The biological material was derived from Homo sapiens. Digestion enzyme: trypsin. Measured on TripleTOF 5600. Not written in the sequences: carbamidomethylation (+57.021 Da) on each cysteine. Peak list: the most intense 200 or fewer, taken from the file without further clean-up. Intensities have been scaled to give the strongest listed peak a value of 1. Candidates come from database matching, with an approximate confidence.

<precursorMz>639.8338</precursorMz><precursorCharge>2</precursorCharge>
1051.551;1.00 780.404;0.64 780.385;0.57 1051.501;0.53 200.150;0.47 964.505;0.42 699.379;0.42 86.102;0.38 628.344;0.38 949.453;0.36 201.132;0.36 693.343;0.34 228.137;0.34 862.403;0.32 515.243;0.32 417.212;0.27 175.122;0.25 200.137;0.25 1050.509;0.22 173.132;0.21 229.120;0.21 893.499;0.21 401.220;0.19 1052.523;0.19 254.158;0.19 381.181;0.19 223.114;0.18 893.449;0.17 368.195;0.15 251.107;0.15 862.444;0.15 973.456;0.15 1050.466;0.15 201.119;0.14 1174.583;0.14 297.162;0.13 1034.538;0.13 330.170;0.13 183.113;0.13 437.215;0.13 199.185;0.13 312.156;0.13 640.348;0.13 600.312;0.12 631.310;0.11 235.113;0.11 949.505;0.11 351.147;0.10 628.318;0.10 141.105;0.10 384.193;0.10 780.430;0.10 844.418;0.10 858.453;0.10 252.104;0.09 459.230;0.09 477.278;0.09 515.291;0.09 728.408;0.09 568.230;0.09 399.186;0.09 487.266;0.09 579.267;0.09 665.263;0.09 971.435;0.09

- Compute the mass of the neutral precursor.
  1277.653 Da, which is the difference m/z − 1.00728 multiplied by 2.

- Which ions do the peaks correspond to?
  y1 175.122
y3 417.212
y6 780.404
y7 893.499
y8 964.505
y9 1051.551
b2 228.137
y9-NH3 1034.538
b3-H2O 297.162
b4-H2O 368.195
a2 200.137

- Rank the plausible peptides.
  NISAISYINQR, secure

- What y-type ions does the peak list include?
  y1, y3, y6, y7, y8 and y9.

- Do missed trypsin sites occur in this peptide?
  No site was missed.

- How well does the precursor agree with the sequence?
  The deviation from the calculated m/z of 639.8437 is -15.4 ppm.